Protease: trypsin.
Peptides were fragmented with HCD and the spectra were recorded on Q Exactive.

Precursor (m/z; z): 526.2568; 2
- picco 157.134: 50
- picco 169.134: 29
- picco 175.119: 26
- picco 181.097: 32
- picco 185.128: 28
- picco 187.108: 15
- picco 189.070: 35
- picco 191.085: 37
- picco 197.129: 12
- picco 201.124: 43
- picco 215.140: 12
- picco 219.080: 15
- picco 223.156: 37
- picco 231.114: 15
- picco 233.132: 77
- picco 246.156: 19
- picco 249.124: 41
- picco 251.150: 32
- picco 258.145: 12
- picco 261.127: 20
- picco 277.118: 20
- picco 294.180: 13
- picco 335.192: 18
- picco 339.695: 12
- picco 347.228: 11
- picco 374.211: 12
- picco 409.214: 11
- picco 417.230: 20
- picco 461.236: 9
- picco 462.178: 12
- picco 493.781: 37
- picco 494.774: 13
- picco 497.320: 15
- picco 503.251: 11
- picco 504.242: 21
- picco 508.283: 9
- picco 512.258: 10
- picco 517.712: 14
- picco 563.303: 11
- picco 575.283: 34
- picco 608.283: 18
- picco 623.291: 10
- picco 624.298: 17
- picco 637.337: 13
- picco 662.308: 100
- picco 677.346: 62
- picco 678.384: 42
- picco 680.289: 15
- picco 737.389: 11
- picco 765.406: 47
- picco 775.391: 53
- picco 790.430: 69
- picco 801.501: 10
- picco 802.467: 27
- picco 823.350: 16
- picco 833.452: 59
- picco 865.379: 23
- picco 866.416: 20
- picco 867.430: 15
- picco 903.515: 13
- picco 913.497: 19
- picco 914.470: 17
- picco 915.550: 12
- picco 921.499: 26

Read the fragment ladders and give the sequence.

In neutral form, the 2+ precursor at m/z 526.2568 has a mass of 1050.499 Da.

Reading the y ions from the C-terminus, with water plus a proton (19.018) as the start:
y1 175.119: +156.101 = R
y2 246.156: +71.037 = A
y4 504.242: +258.086 = maybe E + E
y5 575.283: +71.041 = A
y6 662.308: +87.025 = S
y7 775.391: +113.083 = L/I
MH+ - last y ion: 276.12 = maybe E + F; order not shown

Partial sequence: (276.12 Da)LSA(258.086 Da)AR. I and L are not distinguished.

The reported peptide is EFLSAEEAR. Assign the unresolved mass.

EF weighs 276.111, for the gap of 276.12.
EE weighs 258.085, for the gap of 258.086.
Peptide mass: 1050.498 Da (calculated).

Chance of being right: 99%
Fragment ions:
175.119  y1
246.156  y2
249.124  a2
277.118  b2
504.242  y4
575.283  y5
662.308  y6
775.391  y7
Probable co-eluting peptide: M(ox)LINVESTK/2 at m/z 525.78, with b2 261.127, y3 335.192, b3 374.211, y5 563.303, y6 677.346, y7 790.430, y8 903.515